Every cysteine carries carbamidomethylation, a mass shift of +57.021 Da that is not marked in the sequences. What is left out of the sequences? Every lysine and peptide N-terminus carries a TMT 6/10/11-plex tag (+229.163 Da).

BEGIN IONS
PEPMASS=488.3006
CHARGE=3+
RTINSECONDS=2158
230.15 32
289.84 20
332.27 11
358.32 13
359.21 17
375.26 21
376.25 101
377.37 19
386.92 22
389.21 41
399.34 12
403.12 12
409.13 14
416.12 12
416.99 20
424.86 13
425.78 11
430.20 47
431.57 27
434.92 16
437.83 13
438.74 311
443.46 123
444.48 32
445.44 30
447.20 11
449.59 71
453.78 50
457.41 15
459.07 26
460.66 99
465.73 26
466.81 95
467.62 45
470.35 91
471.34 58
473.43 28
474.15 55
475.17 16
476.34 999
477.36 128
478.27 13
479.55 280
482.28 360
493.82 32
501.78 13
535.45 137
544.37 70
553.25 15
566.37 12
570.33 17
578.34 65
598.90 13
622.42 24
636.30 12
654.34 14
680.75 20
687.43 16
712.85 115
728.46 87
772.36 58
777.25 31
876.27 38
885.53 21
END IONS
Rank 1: QVLSDLTTK
Estimated confidence: 99%
Competing matches: none close
Mods: only the fixed ones; Matched intensity: 29%; Bond coverage: 4 of 8; Protein: Ufm1-specific protease 2 (Ufsp2, Q99K23); Observed mass: 1461.880 Da; Stretches of unproven order: Q1-D5
Matched peaks: 376.25: y1 | 377.37: y1 isotope | 386.92: b5++ | 438.74: y6-NH3++ or y6-H2O++ | 443.46: b6++ | 482.28: precursor-H2O+++ | 493.82: b7++ | 535.45: b8-H2O++ | 578.34: y3 | 772.36: b5 | 885.53: b6

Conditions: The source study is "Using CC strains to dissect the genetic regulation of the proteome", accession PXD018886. The origin of the sample is Mus musculus. Sample details: material: liver; strain: Collaborative Cross inbred strains (mixed); mixed: 10 Collaborative Cross mice of both sexes plus pooled reference channel. The peptides come from proteins digested with trypsin. Spectra were recorded on Orbitrap Fusion Lumos using CID fragmentation. Fragments were measured at unit resolution, so match them within 0.5 m/z.